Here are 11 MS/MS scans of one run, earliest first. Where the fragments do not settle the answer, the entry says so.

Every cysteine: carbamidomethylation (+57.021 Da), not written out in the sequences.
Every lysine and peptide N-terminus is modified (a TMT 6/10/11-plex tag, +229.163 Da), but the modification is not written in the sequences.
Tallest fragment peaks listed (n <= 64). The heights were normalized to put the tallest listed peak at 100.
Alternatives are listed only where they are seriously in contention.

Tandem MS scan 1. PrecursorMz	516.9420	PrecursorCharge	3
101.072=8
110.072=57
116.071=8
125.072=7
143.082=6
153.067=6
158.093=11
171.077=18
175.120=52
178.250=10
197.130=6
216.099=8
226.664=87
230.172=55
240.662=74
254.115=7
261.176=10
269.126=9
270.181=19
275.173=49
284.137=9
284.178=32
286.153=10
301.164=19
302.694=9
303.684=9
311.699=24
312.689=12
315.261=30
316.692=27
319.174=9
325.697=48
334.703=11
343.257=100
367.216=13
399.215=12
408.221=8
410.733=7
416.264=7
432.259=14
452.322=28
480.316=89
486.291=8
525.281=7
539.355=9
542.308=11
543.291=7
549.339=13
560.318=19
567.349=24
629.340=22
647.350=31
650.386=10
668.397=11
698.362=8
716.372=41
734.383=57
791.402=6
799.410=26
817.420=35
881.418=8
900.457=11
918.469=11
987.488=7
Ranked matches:
* LHSTM[Dioxidation]SSQLQR | very likely
Modified residues: dioxidation on M5 | Calculated mass: 1547.7929 Da | Backbone bonds with an ion: 7 of 10 | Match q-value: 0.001 | Precursor neutral mass: 1547.804 Da
Peak identities: immonium Q 101.072 | immonium H 110.072 | y1-NH3 158.093 | y1 175.120 | SQ internal 216.099 | cleaved tag 230.172 | b2 2+ 240.662 | b3-H2O 2+ 275.173 | b3 2+ 284.178 | y2-NH3 286.153 | a1 315.261 | b4-H2O 2+ 325.697 | b4 2+ 334.703 | b1 343.257 | y3 416.264 | a2 452.322 | b2 480.316 | a3 539.355 | b3-H2O 549.339 | b3 567.349 | b4-H2O 650.386 | b4 668.397 | y7 881.418 | b6-H2O 900.457 | b6 918.469 | b7-H2O 987.488

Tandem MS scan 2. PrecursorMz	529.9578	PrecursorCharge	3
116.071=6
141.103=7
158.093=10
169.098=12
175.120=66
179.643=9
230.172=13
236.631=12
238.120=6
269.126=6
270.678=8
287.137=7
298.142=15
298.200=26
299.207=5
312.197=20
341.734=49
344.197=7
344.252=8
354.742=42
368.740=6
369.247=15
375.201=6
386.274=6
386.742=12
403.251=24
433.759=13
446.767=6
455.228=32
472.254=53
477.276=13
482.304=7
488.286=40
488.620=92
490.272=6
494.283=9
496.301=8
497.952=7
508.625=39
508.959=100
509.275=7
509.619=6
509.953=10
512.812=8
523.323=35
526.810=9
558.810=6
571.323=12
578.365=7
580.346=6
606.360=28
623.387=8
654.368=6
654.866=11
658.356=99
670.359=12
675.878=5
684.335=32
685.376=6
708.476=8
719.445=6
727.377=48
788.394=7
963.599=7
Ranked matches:
* RPGM[Dioxidation]INSVPAER | very likely
Modified residues: dioxidation on M4 | Calculated mass: 1586.8402 Da | Backbone bonds with an ion: 7 of 11 | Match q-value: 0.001 | Precursor neutral mass: 1586.852 Da
Peak identities: y1-NH3 158.093 | y1 175.120 | cleaved tag 230.172 | y4 2+ 236.631 | b3 2+ 270.678 | y2-NH3 287.137 | PAE internal 298.142 | y3 375.201 | b1 386.274 | y4-NH3 455.228 | y4 472.254 | b7 2+ 509.275 | b3-NH3 523.323 | b8 2+ 558.810 | y5 571.323 | y6 658.356 | b4-H2O 685.376

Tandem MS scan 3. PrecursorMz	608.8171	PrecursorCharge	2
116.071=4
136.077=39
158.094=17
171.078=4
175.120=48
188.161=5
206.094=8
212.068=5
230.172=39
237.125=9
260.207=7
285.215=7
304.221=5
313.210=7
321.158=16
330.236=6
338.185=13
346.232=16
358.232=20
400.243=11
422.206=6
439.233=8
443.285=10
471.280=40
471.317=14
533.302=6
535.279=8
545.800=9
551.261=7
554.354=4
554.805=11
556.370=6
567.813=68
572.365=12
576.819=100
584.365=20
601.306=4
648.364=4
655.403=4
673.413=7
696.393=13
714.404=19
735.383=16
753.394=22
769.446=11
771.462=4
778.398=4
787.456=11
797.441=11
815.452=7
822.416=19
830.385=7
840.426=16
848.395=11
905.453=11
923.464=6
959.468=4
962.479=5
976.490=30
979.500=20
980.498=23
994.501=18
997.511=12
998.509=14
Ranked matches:
* M[Dioxidation]SAINTYR | likely
Precursor neutral mass: 1215.620 Da
Peak identities: immonium Y 136.077 | y1-NH3 158.094 | y1 175.120 | cleaved tag 230.172 | y2-NH3 321.158 | y2 338.185 | y3-NH3 422.206 | y3 439.233 | b5 778.398

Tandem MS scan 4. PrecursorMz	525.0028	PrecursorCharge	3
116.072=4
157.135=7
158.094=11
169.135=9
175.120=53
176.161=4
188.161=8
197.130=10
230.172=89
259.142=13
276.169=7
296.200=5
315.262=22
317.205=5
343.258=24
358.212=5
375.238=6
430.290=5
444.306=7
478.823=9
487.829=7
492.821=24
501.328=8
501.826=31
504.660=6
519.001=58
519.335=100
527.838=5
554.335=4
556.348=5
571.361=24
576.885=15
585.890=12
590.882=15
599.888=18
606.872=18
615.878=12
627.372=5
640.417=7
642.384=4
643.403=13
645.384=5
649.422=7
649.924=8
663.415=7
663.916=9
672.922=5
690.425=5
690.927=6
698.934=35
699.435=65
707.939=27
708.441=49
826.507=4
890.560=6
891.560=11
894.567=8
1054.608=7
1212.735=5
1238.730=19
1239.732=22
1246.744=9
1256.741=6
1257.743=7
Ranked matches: no confident match
Precursor neutral mass: 1571.987 Da

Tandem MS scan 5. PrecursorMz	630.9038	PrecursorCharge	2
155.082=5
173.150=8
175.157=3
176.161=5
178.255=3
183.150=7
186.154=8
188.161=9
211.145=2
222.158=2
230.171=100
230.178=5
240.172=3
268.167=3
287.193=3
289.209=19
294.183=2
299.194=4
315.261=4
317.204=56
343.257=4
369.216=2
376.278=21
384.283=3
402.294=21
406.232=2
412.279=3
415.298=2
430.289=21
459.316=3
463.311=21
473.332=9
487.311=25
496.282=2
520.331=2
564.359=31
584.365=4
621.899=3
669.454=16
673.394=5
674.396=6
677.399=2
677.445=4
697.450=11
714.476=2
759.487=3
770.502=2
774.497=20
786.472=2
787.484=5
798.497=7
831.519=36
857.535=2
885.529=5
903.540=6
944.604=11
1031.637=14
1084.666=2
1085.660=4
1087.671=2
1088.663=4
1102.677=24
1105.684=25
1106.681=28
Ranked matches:
* SIGPITSK | near certain
Modified residues: only the fixed ones | Calculated mass: 1259.7855 Da | Backbone bonds with an ion: 7 of 7 | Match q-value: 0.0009 | Precursor neutral mass: 1259.793 Da
Peak identities: GP internal 155.082 | PI-CO internal 183.150 | PI internal 211.145 | cleaved tag 230.171 | IGP internal 268.167 | a1 289.209 | b1 317.204 | GPIT internal 369.216 | y1 376.278 | a2 402.294 | b2-H2O 412.279 | b2 430.289 | a3 459.316 | y2 463.311 | b3 487.311 | y3 564.359 | b4 584.365 | parent-H2O 2+ 621.899 | a5 669.454 | y4 677.445 | b5 697.450 | a6 770.502 | y5 774.497 | b6 798.497 | y6 831.519 | a7 857.535 | b7 885.529 | y7 944.604

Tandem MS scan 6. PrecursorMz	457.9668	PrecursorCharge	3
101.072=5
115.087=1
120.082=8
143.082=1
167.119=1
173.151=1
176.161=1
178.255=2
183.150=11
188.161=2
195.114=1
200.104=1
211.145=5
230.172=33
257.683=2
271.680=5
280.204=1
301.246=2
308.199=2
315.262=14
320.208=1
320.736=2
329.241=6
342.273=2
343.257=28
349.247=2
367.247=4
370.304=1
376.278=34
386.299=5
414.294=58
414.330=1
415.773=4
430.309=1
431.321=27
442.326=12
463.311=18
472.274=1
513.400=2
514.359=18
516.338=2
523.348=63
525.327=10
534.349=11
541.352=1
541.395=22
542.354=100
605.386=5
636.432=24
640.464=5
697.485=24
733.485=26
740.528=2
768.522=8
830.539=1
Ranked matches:
* IAQPPLFK | near certain
Modified residues: only the fixed ones | Calculated mass: 1370.8692 Da | Backbone bonds with an ion: 7 of 7 | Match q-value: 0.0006 | Precursor neutral mass: 1370.879 Da
Peak identities: immonium Q 101.072 | immonium F 120.082 | PP-CO internal 167.119 | PL-CO internal 183.150 | PP internal 195.114 | AQ internal 200.104 | PL internal 211.145 | cleaved tag 230.172 | PPL internal 308.199 | a1 315.262 | b1 343.257 | y4 2+ 367.247 | y1 376.278 | a2 386.299 | b2 414.294 | y5 2+ 415.773 | a3 514.359 | y2 523.348 | b3-NH3 525.327 | b3 542.354 | y3 636.432 | y4 733.485 | y5 830.539

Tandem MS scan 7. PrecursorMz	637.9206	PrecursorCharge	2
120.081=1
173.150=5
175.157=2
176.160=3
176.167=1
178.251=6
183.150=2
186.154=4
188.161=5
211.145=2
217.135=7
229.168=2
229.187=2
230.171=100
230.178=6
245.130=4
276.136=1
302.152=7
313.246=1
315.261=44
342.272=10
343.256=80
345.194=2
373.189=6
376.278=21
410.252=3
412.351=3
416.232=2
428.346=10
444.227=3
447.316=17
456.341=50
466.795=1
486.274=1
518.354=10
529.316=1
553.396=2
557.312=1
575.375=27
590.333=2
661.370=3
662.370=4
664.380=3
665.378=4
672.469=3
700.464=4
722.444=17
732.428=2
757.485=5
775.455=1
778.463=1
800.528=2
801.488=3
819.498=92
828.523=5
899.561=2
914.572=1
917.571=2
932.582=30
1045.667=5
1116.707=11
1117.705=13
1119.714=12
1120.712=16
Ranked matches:
* ILPFGAAK | near certain
Modified residues: only the fixed ones | Calculated mass: 1273.8164 Da | Backbone bonds with an ion: 7 of 7 | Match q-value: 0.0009 | Precursor neutral mass: 1273.827 Da
Peak identities: immonium F 120.081 | LP-CO internal 183.150 | LP internal 211.145 | PF-CO internal 217.135 | cleaved tag 230.171 | PF internal 245.130 | FGA internal 276.136 | PFG internal 302.152 | a1 315.261 | b1 343.256 | PFGA internal 373.189 | y1 376.278 | y6 2+ 410.252 | a2 428.346 | PFGAA internal 444.227 | y2 447.316 | b2 456.341 | y7 2+ 466.795 | y3 518.354 | b3 553.396 | y4 575.375 | a4 672.469 | b4 700.464 | y5 722.444 | b5 757.485 | a6 800.528 | y6 819.498 | b6 828.523 | b7 899.561 | y7 932.582

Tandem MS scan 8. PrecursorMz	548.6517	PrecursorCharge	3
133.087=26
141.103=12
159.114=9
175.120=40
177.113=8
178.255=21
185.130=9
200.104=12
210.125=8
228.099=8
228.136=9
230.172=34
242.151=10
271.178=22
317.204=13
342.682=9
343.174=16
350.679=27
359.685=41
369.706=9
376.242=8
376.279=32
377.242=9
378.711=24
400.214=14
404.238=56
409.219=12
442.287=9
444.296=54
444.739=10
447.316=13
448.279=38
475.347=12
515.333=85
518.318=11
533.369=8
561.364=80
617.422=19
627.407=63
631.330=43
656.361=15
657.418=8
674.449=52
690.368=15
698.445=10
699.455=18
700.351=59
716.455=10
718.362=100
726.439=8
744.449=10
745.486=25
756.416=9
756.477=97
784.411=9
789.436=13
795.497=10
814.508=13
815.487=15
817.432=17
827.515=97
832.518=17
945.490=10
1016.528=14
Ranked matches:
* SSP[Oxidation]NSVAGALAGVLR | likely
Precursor neutral mass: 1642.933 Da
Peak identities: y1 175.120 | AL internal 185.130 | AGA internal 200.104 | P[Oxidation]N internal 228.099 | VAG internal 228.136 | cleaved tag 230.172 | GAL internal 242.151 | y2-NH3 271.178 | b1 317.204 | a2 376.242 | b2 404.238 | y4 444.296 | y5 515.333 | b4 631.330 | a5 690.368 | y7 699.455 | b5-H2O 700.351 | b5 718.362 | y8 756.477 | a6 789.436 | b6 817.432 | y9 827.515 | b8 945.490 | b9 1016.528

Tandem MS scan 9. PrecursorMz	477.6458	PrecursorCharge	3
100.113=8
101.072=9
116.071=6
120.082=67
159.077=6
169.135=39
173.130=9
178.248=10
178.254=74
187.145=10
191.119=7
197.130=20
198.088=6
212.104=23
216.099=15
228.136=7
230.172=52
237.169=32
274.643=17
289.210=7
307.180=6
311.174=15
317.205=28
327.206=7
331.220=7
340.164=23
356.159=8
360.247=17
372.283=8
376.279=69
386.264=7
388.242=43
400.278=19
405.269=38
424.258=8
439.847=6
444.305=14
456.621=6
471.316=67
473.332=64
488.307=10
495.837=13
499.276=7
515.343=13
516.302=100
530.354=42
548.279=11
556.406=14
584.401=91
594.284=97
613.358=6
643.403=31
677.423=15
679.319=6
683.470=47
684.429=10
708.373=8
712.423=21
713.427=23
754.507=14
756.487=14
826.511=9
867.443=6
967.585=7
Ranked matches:
* GLAIVAFGPK | near certain
Modified residues: only the fixed ones | Calculated mass: 1429.9063 Da | Backbone bonds with an ion: 8 of 9 | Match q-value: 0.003 | Precursor neutral mass: 1429.916 Da
Peak identities: immonium F 120.082 | cleaved tag 230.172 | y2 2+ 237.169 | a2 372.283 | y1 376.279 | b2 400.278 | b3 471.316 | y2 473.332 | y3 530.354 | a4 556.406 | b4 584.401 | y4 677.423 | b5 683.470 | b6 754.507

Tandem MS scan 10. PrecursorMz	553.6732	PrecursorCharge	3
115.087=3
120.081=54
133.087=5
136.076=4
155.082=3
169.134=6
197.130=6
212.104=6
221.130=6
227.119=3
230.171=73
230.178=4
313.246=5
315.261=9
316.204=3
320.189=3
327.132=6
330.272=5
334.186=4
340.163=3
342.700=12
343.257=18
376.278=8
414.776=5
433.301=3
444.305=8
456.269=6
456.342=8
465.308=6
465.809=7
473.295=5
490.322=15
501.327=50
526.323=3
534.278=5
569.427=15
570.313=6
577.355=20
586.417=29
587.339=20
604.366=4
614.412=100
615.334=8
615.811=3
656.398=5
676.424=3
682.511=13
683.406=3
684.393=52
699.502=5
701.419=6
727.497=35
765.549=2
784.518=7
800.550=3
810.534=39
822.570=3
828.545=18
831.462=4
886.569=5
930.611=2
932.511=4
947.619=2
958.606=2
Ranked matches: no peptide assigned
Precursor neutral mass: 1657.998 Da

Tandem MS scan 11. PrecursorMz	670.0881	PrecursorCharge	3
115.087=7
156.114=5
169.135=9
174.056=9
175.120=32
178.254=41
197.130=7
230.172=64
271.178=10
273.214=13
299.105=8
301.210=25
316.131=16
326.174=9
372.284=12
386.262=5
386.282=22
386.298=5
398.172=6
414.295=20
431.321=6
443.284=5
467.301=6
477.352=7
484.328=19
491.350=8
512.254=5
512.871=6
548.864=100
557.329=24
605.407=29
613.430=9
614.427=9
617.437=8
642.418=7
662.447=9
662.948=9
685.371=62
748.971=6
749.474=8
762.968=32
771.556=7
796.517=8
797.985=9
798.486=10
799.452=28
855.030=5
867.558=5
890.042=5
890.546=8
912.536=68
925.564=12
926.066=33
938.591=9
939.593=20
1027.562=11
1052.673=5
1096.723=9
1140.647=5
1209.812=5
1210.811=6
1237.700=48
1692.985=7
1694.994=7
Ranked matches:
* AIKPLDLPW[Dioxidation]PVLR | very likely
Modified residues: dioxidation on W9 | Calculated mass: 2007.2287 Da | Backbone bonds with an ion: 9 of 12 | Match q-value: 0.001 | Precursor neutral mass: 2007.242 Da
Peak identities: PV-CO internal 169.135 | y1 175.120 | PV internal 197.130 | cleaved tag 230.172 | y2-NH3 271.178 | a1 273.214 | b1 301.210 | PW[Dioxidation] internal 316.131 | PLD internal 326.174 | b3 2+ 386.282 | a2 386.298 | b2 414.295 | y4-NH3 467.301 | y4 484.328 | b5 2+ 491.350 | PW[Dioxidation]PV internal 512.254 | b6 2+ 548.864 | b7 2+ 605.407 | y5-NH3 685.371 | b9 2+ 762.968 | b3 771.556 | y11 2+ 797.985 | y11 2+ iso1 798.486 | y6 799.452 | y7 912.536 | y8 1027.562 | b6 1096.723 | y9 1140.647 | b7 1209.812 | b7 iso1 1210.811 | y10 1237.700

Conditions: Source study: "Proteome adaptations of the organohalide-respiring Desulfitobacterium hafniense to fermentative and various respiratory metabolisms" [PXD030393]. Sample organism: Desulfitobacterium hafniense DCB-2. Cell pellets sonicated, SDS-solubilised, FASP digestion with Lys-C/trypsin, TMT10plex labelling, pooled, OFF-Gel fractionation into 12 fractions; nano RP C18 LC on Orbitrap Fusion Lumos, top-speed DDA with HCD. Recorded for this sample: strain: DCB-2; material: cells; extract: OFF-Gel peptide fraction; fraction: 12. enzyme=trypsin. Fragment spectra were generated by HCD and measured on Orbitrap Fusion Lumos.